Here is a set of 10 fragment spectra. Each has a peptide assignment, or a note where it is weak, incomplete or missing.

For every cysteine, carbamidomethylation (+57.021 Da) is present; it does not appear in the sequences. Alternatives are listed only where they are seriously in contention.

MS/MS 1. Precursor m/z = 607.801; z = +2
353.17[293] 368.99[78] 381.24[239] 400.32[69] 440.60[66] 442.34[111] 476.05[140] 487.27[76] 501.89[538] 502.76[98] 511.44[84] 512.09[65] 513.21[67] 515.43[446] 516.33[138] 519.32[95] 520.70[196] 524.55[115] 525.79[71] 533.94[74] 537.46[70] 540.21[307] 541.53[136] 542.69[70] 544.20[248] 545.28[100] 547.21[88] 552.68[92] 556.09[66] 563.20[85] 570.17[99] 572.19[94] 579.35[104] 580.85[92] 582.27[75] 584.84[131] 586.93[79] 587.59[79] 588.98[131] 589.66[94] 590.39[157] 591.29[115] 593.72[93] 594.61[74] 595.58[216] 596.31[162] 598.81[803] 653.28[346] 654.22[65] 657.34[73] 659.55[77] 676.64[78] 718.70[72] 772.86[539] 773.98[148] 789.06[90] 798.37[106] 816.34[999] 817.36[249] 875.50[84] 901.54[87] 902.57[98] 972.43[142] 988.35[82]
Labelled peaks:
ion	m/z
b4-H2O	381.24
y4	540.21
b5-H2O	544.20
b5-H2O 13C	545.28
parent-H2O 2+	598.81
y5	653.28
y5 13C	654.22
b6-H2O	657.34
y6-H2O	798.37
y6	816.34
y6 13C	817.36
y8	972.43
Peptide candidates:
  ELGVYIYDDK (probable)

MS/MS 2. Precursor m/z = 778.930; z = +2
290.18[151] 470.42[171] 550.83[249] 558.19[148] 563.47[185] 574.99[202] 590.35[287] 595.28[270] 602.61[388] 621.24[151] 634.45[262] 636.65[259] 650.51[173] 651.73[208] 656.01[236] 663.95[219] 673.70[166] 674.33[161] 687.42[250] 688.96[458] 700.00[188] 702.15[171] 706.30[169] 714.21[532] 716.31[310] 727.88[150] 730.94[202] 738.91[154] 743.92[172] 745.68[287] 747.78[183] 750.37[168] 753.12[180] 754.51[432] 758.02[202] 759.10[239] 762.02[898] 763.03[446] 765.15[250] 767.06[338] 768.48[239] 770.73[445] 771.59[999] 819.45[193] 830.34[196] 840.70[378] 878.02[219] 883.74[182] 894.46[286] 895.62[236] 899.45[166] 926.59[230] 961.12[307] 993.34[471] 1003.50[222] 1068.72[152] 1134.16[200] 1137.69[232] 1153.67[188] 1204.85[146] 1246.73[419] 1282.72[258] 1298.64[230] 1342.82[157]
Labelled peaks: -
Peptide candidates: no reliable match

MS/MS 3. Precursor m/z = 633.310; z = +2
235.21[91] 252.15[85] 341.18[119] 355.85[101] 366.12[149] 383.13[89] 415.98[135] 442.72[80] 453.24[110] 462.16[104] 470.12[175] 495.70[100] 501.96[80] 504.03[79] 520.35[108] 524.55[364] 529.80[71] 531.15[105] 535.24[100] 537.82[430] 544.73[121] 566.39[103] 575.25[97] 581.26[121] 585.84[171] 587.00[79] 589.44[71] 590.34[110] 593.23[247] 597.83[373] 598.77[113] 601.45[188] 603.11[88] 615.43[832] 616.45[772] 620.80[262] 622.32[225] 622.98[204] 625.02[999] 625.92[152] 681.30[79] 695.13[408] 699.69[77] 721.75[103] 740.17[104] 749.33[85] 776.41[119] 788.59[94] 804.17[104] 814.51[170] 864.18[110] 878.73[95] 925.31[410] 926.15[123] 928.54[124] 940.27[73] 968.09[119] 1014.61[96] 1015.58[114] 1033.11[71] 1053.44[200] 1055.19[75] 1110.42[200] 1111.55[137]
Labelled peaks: -
Peptide candidates: no confident match

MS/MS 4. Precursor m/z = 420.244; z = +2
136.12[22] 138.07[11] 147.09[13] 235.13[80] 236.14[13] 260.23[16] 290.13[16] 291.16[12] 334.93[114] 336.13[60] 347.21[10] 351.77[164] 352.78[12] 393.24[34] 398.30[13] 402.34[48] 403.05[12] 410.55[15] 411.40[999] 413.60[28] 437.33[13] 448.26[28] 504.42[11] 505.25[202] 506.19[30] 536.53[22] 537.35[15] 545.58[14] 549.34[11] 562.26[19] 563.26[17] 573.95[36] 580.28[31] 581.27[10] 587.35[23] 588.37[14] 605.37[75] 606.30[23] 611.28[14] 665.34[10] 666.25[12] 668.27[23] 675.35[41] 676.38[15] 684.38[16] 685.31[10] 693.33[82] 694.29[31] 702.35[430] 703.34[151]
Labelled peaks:
ion	m/z
b2	235.13
b3	336.13
y6 2+	351.77
parent-H2O 2+	411.40
b5	580.28
b5 13C	581.27
y5-H2O	587.35
y5	605.37
y5 13C	606.30
b6-H2O	675.35
b6-H2O 13C	676.38
b6	693.33
b6 13C	694.29
y6	702.35
y6 13C	703.34
Peptide candidates:
  HPTLMLK (likely)

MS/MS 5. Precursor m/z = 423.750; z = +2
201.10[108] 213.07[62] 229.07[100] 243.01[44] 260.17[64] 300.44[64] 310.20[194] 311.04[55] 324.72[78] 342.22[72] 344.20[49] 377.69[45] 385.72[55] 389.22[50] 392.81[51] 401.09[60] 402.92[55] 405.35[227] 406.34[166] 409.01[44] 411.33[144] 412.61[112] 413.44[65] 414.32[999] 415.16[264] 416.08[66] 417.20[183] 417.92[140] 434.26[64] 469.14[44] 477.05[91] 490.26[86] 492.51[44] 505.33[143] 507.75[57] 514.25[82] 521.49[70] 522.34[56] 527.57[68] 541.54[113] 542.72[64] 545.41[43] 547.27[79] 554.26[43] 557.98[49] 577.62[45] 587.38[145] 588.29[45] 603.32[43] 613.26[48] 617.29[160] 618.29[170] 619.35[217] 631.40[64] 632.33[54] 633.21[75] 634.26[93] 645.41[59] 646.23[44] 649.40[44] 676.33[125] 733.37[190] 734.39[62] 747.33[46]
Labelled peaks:
ion	m/z
a2	201.10
b2	229.07
y2	260.17
b3	342.22
b4-H2O	411.33
parent-H2O 2+	414.32
y5	505.33
b6	587.38
b6 13C	588.29
y6	618.29
y7	733.37
y7 13C	734.39
Peptide candidates:
  IDLSASLK (likely)

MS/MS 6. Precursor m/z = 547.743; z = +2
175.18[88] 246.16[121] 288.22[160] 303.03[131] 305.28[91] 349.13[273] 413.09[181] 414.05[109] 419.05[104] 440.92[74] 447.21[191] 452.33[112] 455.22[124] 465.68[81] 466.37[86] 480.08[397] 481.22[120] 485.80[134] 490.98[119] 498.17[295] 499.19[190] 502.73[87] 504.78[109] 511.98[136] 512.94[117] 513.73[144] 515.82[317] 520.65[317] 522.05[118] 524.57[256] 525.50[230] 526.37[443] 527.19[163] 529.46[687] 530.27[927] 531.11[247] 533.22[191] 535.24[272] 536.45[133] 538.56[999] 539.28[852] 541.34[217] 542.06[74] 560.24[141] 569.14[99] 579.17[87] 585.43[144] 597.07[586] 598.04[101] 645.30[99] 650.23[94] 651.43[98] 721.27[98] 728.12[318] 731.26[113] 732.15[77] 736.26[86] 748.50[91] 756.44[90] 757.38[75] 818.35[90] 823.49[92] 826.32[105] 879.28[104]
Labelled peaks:
ion	m/z
y1	175.18
y3	349.13
b4-H2O	413.09
y4	480.08
y4 13C	481.22
parent-H2O 2+	538.56
y7	721.27
Peptide candidates:
  EEDGLAMSSR (likely)

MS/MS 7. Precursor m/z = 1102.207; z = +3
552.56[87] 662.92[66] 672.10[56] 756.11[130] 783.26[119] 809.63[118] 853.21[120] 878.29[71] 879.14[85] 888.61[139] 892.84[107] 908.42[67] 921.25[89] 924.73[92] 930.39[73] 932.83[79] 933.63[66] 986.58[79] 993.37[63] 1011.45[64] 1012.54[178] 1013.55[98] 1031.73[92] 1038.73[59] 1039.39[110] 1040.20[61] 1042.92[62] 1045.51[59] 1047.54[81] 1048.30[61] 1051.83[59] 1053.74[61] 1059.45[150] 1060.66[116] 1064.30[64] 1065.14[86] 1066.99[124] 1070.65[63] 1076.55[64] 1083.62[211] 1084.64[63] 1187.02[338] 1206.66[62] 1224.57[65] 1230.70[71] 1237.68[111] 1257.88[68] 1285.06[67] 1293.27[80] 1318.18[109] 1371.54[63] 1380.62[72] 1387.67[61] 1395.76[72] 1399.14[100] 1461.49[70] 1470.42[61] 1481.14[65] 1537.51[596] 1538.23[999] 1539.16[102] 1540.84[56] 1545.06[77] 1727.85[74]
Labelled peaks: -
Peptide candidates: unassigned

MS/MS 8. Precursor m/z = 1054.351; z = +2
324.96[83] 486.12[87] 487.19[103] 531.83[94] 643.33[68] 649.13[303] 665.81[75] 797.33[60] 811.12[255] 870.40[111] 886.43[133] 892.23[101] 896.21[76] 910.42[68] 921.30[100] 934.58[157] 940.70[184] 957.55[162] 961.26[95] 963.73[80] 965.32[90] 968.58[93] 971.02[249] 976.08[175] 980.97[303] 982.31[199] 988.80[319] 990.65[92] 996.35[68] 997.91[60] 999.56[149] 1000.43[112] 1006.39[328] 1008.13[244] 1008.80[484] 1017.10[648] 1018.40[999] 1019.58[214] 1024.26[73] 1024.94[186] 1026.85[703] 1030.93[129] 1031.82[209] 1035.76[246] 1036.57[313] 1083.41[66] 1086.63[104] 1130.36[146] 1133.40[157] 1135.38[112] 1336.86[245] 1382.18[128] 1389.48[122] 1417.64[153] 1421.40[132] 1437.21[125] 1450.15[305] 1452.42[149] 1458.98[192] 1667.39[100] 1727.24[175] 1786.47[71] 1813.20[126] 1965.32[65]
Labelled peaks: -
Peptide candidates: no peptide assigned

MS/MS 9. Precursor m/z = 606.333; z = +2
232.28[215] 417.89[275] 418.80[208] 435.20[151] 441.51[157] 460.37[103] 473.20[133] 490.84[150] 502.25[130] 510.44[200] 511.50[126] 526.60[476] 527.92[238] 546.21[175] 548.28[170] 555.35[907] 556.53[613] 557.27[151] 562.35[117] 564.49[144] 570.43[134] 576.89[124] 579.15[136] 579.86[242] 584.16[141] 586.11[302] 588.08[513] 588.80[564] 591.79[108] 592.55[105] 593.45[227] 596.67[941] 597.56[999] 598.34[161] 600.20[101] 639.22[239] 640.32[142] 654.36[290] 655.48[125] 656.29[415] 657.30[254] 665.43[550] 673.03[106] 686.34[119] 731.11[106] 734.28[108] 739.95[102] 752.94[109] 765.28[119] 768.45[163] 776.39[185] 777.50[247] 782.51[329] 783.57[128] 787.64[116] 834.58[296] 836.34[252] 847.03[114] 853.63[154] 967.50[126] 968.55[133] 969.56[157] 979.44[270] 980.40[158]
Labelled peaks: -
Peptide candidates: unassigned

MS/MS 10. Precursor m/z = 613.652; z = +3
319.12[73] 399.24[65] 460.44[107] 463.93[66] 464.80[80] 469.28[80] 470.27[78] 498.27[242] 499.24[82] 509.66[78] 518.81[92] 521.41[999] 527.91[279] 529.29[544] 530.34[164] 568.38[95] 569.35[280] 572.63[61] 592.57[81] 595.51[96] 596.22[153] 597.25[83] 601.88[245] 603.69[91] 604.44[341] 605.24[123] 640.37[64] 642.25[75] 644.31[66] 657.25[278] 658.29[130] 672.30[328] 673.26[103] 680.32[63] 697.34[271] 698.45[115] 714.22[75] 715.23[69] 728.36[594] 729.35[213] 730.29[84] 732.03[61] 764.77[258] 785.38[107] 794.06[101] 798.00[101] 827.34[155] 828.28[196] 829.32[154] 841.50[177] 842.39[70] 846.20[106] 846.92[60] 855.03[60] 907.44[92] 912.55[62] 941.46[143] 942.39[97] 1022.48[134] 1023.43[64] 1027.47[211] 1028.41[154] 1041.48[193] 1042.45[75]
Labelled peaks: -
Peptide candidates: unassigned

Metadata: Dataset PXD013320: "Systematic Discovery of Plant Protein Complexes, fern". Taxon: Ceratopteris richardii. The enzyme used for digestion was trypsin. The instrument in this experiment was Orbitrap Fusion. MS2 resolution: low (0.5 m/z tolerance).